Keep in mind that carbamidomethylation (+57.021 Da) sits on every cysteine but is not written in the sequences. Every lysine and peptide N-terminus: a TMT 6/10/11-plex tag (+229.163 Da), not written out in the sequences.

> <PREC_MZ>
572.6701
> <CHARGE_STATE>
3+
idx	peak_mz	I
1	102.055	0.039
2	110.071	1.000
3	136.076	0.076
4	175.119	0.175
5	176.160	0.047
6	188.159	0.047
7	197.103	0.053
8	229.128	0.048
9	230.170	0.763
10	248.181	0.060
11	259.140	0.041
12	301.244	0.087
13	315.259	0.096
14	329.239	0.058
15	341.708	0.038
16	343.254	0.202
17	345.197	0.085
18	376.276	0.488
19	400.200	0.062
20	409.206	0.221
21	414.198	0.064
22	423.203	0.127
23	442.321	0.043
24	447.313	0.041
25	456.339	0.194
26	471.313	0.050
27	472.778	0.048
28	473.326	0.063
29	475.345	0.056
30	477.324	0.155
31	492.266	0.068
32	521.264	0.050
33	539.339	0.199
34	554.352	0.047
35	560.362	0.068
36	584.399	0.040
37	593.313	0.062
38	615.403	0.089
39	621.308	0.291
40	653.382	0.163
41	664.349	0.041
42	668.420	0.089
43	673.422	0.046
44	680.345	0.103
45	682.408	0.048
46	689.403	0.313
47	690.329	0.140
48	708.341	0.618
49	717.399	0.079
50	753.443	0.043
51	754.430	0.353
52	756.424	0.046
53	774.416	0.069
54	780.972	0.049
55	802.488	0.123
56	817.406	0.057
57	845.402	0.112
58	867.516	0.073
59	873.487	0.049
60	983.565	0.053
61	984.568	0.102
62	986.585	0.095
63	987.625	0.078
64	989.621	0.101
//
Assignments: immonium E 102.055, whole tag 230.170, y1 376.276, y2 447.313, b4-H2O 554.352, y4 615.403, b6 774.416, b7 873.487
Putative peptide: AAISDSVVEPAAK - highly likely
Chemical formula: C70[13C]8H132N16[15N]2O24
Bond coverage: 5 of 12
Taxon: Rattus norvegicus
Precursor neutral mass: 1714.988 Da

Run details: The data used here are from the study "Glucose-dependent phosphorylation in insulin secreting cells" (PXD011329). organism=Rattus norvegicus. Enzyme used for proteolysis: trypsin. Data acquired on LTQ Orbitrap Elite.